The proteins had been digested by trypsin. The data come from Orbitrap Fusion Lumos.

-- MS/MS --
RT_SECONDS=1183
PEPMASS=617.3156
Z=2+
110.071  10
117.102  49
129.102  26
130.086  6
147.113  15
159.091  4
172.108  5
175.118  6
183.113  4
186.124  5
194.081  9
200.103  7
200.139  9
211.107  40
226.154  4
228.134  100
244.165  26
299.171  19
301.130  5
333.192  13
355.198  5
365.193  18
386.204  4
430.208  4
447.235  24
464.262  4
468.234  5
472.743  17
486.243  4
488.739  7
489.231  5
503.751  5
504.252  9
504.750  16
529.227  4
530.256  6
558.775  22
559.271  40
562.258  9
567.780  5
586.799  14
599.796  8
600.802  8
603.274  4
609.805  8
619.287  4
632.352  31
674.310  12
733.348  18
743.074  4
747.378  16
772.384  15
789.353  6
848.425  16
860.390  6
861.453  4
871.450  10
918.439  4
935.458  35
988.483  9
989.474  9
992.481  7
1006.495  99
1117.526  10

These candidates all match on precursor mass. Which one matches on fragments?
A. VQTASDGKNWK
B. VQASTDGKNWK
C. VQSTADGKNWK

Selected: B, VQASTDGKNWK.

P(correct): 99%
Matched peaks:
147.113,y1
333.192,y2
447.235,y3
632.352,y5
747.378,y6
848.425,y7
935.458,y8
468.234,y8 2+
1006.495,y9
503.751,y9 2+
567.780,y10 2+
228.134,b2
299.171,b3
386.204,b4
129.102,y1-H2O
130.086,y1-NH3
430.208,y3-NH3
918.439,y8-NH3
988.483,y9-H2O
989.474,y9-NH3
1117.526,y10-NH3
558.775,y10-H2O 2+
559.271,y10-NH3 2+
211.107,b2-NH3
200.139,a2
172.108,internal-QA-CO
186.124,internal-GK
200.103,internal-QA
301.130,internal-NW
486.243,internal-GKNW
159.091,imm. W